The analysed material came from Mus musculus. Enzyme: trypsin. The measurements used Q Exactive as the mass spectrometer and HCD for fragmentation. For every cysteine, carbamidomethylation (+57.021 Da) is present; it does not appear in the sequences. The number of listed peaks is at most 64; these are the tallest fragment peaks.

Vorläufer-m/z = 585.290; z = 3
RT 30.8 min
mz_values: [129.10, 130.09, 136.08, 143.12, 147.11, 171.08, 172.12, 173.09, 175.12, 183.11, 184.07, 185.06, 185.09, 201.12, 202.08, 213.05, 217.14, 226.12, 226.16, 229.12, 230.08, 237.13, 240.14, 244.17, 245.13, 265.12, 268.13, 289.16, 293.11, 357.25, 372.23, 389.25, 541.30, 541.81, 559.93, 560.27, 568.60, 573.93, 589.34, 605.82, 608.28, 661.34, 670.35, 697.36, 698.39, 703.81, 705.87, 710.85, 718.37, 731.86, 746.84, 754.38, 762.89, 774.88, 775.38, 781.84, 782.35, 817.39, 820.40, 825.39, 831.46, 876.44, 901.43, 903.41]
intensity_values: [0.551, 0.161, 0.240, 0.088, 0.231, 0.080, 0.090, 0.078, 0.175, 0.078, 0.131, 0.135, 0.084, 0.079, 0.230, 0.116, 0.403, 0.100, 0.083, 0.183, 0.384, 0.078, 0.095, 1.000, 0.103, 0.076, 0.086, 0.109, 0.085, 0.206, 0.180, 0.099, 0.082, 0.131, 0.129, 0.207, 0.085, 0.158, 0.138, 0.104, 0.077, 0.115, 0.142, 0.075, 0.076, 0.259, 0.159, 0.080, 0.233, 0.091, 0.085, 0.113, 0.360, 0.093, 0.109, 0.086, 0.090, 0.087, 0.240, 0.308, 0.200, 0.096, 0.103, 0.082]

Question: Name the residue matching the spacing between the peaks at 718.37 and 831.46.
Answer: The difference is 113.09, which corresponds to leucine or isoleucine (L/I), residue mass 113.08.

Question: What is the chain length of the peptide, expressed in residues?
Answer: Residues: 15.

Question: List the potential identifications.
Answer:
1. NDNAEEHLLEAENKK, 0.99

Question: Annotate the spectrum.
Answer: {"129.10": "y1-H2O", "130.09": "y1-NH3", "147.11": "y1", "202.08": "a2", "213.05": "b2-NH3", "230.08": "b2", "372.23": "y3-NH3", "389.25": "y3", "541.30": "y9^2+", "589.34": "y5", "605.82": "y10^2+", "661.34": "y11-H2O^2+", "670.35": "y11^2+", "705.87": "y12^2+", "718.37": "y6", "754.38": "y13-NH3^2+", "762.89": "y13^2+", "820.40": "y14^2+", "831.46": "y7"}